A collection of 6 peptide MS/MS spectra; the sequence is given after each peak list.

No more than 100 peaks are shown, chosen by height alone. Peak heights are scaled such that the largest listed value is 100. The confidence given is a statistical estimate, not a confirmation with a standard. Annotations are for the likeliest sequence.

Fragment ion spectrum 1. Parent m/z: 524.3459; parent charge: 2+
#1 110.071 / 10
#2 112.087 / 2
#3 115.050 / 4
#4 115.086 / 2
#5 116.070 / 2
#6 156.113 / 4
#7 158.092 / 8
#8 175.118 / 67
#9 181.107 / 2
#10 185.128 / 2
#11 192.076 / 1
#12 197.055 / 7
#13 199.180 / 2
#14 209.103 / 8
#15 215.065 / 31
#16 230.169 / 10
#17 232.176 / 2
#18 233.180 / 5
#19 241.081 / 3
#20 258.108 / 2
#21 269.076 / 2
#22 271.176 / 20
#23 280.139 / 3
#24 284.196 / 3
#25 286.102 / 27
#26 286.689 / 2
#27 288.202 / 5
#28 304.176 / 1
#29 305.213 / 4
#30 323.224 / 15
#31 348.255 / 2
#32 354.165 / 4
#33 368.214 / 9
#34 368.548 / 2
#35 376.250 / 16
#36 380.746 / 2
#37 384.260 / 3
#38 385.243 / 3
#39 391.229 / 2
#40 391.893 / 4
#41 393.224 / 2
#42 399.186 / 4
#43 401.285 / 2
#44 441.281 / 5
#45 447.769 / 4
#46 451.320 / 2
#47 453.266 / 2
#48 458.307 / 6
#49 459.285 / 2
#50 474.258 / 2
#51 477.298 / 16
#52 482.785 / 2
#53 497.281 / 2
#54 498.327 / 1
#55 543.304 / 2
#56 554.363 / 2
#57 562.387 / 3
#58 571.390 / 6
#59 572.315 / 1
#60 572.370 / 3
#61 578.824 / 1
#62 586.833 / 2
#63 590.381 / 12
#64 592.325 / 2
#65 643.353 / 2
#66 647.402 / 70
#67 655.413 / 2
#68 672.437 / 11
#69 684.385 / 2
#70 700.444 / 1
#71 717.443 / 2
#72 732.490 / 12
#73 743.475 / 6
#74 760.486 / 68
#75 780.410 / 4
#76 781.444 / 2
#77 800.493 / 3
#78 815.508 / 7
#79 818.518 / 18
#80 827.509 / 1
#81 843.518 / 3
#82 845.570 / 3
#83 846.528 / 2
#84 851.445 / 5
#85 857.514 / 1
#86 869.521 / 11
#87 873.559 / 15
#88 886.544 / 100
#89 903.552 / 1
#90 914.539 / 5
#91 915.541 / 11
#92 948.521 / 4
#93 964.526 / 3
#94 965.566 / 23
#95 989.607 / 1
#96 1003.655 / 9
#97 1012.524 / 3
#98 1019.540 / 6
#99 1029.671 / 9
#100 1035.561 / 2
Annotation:
ion	m/z
b4	647.40
b5	760.49
y1	175.12
y2-NH3	271.18
b2	477.30
b1	376.25
a5	732.49
b3	590.38
y6	672.44
y1-NH3	158.09
y4	458.31
y5	571.39
y4-NH3	441.28
y2	288.20
whole tag	305.21
internal IGL	284.20
a3	562.39
y3-NH3	384.26
b3-H2O	572.37
internal TIGL	385.24
a1	348.26
immonium R-NH3	112.09
y5-NH3	554.36
y6-NH3	655.41
b2-H2O	459.29
y3	401.29
Peptide: (+304.21)-ATIGLIR (highly likely)

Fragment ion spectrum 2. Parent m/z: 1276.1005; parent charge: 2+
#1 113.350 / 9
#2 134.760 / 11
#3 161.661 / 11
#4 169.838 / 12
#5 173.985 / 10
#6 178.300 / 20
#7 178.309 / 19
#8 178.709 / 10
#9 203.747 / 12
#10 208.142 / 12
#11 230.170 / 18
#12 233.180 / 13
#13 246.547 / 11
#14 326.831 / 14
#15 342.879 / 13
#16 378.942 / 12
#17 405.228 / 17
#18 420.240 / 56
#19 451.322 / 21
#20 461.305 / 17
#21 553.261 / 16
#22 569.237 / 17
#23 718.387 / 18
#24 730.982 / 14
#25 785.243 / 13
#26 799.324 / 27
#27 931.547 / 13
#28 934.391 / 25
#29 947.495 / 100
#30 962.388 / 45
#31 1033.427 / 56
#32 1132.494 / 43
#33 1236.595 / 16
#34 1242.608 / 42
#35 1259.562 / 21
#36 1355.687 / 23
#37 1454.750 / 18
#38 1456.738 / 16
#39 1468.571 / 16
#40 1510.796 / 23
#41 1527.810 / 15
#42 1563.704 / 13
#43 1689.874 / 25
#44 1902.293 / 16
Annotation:
ion	m/z
y9	947.50
b1	420.24
b6	1033.43
b5	962.39
b7	1132.49
y12-CH4SO	1242.61
b4	799.32
a5	934.39
y13-CH4SO	1355.69
y6	718.39
b2	569.24
y3	405.23
Peptide: [+304.2071]-DC[+45.9877]TEYAVLPM[+15.9949]DGATLAEVMR (highly likely)

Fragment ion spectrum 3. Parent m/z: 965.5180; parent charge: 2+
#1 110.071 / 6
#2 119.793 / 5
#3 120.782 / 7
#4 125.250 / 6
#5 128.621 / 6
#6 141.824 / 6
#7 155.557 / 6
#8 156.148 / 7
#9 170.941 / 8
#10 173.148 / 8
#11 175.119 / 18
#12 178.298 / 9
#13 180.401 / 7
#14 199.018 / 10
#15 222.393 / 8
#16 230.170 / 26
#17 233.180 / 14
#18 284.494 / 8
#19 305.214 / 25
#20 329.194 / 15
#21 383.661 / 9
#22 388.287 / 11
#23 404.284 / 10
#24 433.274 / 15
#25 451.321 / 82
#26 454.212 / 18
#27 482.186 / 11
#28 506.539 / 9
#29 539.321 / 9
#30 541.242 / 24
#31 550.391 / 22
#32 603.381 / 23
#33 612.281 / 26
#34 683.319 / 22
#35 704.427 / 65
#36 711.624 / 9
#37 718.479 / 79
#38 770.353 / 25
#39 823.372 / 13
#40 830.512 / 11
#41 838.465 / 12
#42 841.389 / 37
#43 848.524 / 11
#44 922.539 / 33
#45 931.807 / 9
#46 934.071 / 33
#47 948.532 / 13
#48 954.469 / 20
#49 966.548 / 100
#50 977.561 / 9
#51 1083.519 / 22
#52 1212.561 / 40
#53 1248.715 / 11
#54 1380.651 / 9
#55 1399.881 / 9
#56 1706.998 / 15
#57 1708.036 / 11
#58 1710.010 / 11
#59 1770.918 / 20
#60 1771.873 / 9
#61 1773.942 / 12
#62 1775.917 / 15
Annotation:
ion	m/z
y1	451.32
y4	718.48
b9	1212.56
b6	841.39
b3	612.28
whole tag	305.21
b5	770.35
b2	541.24
y2	550.39
b8	1083.52
b4	683.32
b7	954.47
b1	454.21
b6-H2O	823.37
b11	1380.65
Peptide: [+304.2071]-C[+45.9877]SAASALEEPAVK[+304.2071] (highly likely)

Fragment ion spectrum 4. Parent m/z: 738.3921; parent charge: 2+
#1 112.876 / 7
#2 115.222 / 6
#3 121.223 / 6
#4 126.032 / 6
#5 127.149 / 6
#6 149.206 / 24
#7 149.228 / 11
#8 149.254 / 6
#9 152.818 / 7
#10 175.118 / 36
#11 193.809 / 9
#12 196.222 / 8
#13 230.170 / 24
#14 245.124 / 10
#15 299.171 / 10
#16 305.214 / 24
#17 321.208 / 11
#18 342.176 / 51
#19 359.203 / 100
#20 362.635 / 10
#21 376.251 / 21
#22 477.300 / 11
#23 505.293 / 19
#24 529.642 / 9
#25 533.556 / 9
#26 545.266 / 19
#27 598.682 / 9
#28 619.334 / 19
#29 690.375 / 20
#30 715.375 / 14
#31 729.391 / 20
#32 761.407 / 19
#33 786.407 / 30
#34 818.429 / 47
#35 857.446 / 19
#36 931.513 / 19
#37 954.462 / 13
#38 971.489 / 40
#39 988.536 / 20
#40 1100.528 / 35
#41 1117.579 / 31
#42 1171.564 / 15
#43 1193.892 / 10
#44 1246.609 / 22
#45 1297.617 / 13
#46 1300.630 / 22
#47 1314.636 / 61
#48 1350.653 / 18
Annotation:
ion	m/z
y3	359.20
y3-NH3	342.18
b6	818.43
y10	971.49
y1	175.12
y11	1100.53
b9	1117.58
y8	786.41
whole tag	305.21
b1	376.25
b4	690.38
prec-H2O(2+)	729.39
b8	988.54
b5	761.41
b2	505.29
b7	931.51
y9	857.45
b3	619.33
y5	545.27
y7	715.38
y10-NH3	954.46
a2	477.30
internal AGIG	299.17
y2-NH3	245.12
Peptide: (+304.21)-AENAAGIGEPSR (almost certain)

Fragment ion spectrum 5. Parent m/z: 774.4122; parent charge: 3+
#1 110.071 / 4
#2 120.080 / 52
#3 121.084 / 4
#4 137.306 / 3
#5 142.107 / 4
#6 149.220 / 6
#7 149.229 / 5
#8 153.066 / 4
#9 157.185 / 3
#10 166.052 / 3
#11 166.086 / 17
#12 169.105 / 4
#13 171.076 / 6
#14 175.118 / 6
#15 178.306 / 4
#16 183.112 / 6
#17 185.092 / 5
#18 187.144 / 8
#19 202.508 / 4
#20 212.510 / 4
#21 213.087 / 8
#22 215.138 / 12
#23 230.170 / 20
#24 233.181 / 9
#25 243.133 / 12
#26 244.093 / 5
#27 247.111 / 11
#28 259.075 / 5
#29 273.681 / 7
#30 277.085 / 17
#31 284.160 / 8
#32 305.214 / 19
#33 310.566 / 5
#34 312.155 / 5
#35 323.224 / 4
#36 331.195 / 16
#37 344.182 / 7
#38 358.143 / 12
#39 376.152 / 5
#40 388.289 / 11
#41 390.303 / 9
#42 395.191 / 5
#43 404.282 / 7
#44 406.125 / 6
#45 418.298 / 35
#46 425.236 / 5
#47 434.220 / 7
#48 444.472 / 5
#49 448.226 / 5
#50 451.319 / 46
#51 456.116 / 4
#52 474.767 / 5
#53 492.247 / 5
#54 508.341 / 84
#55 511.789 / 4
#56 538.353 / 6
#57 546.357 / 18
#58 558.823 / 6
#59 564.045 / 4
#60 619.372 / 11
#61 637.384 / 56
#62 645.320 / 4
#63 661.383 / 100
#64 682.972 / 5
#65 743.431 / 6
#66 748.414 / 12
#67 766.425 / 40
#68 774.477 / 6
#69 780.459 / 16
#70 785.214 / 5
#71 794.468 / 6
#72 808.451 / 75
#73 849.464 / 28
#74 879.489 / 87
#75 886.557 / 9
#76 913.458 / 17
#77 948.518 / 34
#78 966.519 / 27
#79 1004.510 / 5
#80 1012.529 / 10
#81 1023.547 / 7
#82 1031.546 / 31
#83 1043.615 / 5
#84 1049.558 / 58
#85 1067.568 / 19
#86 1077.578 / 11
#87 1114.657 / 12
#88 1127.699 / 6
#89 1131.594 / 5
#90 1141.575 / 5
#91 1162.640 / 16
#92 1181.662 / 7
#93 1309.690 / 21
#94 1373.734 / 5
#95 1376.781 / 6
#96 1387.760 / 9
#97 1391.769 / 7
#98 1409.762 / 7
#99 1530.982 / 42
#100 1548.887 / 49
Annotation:
ion	m/z
b3	661.38
b5	879.49
y2	508.34
b4	808.45
b7-H2O	1049.56
y3	637.38
immonium F	120.08
y1	451.32
y4	766.43
b1	418.30
b6-H2O	948.52
y5-CH4SO	849.46
b6	966.52
b9	1309.69
whole tag	305.21
b7	1067.57
b2	546.36
y5	913.46
internal M(+15.99)E	277.09
a4	780.46
b8-H2O	1162.64
internal EVM(+15.99)-H2O	358.14
internal IE	243.13
y4-H2O	748.41
internal TI	215.14
internal VM(+15.99)	247.11
y7-CH4SO	1077.58
y3-H2O	619.37
y6	1012.53
a1	390.30
internal TI-CO	187.14
internal TIE	344.18
internal M(+15.99)EE	406.13
y7	1141.58
y5-H2O(2+)	448.23
internal EVM(+15.99)	376.15
internal QD	244.09
internal M(+15.99)E-H2O	259.08
immonium F iso1	121.08
Peptide: (+304.21)-LQDFASTIEVM(+15.99)EEGK(+304.21) (almost certain)

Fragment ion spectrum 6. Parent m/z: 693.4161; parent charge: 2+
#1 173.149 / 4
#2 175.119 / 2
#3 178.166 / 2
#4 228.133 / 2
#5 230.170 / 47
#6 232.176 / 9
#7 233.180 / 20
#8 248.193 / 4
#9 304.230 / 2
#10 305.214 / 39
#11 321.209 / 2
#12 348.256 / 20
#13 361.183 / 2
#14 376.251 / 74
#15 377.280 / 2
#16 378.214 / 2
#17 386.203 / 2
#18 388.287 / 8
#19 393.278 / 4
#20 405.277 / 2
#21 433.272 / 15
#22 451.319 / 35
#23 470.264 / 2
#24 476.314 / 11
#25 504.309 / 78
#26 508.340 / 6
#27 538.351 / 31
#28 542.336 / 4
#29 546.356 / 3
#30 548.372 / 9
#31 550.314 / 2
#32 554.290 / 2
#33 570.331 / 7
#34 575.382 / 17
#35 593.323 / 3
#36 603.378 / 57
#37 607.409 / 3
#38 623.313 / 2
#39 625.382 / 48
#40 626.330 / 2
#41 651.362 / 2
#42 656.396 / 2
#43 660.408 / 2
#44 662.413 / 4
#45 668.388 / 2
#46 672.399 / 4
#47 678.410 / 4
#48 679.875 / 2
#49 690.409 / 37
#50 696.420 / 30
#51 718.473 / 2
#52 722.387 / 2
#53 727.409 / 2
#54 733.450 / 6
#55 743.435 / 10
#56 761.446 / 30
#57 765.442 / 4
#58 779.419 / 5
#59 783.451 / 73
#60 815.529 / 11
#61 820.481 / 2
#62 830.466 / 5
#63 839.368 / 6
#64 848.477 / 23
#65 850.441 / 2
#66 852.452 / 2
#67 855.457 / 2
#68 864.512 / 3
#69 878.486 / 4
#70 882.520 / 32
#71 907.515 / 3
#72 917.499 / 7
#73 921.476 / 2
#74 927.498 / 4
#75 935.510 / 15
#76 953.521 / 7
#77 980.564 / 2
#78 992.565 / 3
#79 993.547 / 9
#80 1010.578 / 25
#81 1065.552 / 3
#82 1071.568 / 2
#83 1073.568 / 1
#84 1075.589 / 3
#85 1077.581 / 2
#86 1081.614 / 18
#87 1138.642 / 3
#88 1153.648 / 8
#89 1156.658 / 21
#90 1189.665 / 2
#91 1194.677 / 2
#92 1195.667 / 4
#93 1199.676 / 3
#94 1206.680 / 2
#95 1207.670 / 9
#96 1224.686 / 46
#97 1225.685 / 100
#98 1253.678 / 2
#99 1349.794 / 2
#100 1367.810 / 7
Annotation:
ion	m/z
b2	504.31
b1	376.25
y5	783.45
b3	603.38
y3	625.38
whole tag	305.21
b4	690.41
y1	451.32
y6	882.52
y2	538.35
y4	696.42
b5	761.45
y7	1010.58
b6	848.48
a1	348.26
a3	575.38
b7	935.51
a2	476.31
b5-H2O	743.44
y7-NH3	993.55
b7-H2O	917.50
a5	733.45
b6-H2O	830.47
b4-H2O	672.40
y5-H2O	765.44
y4-H2O	678.41
a4	662.41
y7-H2O	992.57
a7	907.52
y6-H2O	864.51
a6	820.48
internal QV	228.13
internal QVSA	386.20
Peptide: (+304.21)-AQVSASSK(+304.21) (almost certain)

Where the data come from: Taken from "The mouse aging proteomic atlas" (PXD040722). The sample was obtained from Mus musculus. Digestion was done with trypsin. Note that the instrument was Orbitrap Fusion Lumos.